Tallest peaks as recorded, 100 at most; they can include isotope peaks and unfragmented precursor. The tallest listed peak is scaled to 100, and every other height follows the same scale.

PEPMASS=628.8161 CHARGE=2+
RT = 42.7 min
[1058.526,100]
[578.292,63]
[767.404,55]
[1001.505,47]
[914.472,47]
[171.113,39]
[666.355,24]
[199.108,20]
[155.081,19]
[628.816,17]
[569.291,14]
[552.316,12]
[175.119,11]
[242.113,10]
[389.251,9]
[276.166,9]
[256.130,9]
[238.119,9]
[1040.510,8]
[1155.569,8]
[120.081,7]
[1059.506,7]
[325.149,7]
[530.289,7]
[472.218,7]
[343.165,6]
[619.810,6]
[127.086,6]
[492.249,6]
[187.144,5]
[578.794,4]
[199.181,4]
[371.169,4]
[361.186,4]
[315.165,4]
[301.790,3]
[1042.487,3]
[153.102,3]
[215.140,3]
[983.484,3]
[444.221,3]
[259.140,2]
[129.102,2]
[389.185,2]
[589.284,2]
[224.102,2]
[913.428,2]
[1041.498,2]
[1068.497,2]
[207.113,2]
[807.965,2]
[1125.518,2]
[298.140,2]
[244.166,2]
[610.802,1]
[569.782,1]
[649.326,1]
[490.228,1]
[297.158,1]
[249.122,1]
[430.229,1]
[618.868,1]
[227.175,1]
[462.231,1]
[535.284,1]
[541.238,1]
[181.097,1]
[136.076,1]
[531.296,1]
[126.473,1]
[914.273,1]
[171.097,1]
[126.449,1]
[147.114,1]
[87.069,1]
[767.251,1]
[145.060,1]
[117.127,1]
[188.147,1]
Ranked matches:
1) TPGSFTNYITR - 0.99
Elemental formula: C56H85N15O18; Theoretical neutral mass: 1255.6197 Da; Matched intensity: 89%; Bond coverage: 10 of 10; Protein match: Small ribosomal subunit protein uS2 (RPS0, A0A8S8ZKC6); Precursor neutral mass: 1255.618 Da; Cleavage: one end was not made by the enzyme; Stretches of unproven order: none
Peak annotations: 1058.526 = y9, 578.292 = y10 2+, 767.404 = y6, 1001.505 = y8, 914.472 = y7, 171.113 = a2, 666.355 = y5, 199.108 = b2, 155.081 = int(PG), 628.816 = precursor 2+, 569.291 = y10-H2O 2+, 552.316 = y4, 175.119 = y1, 242.113 = int(PGS), 389.251 = y3, 276.166 = y2, 256.130 = b3, 238.119 = b3-H2O, 1040.510 = y9-H2O, 1155.569 = y10, 120.081 = F immonium, 325.149 = b4-H2O, 472.218 = b5-H2O, 343.165 = b4, 619.810 = precursor-H2O 2+, 127.086 = int(PG-CO), 492.249 = y8-H2O 2+, 187.144 = int(IT-CO), 578.794 = y10 2+ M+1, 315.165 = a4, 215.140 = int(IT), 983.484 = y8-H2O, 259.140 = y2-NH3, 224.102 = int(PGS-H2O), 1041.498 = y9-NH3, 569.782 = y10-NH3 2+, 649.326 = y5-NH3, 490.228 = b5, 249.122 = int(FT), 462.231 = a5, 535.284 = y4-NH3, 181.097 = b2-H2O, 136.076 = Y immonium, 145.060 = int(GS), 188.147 = int(IT-CO) M+1

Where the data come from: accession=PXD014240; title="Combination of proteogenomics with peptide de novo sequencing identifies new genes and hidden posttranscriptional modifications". The sample was sourced from Sordaria macrospora. The sample: strain: R19027 (wild type); genotype: wild type; genome: PRJNA391581; material: mycelium; time: 7 days; medium: BMM liquid medium; method: trypsin digestion, pH 8. Proteins were cut into peptides with trypsin.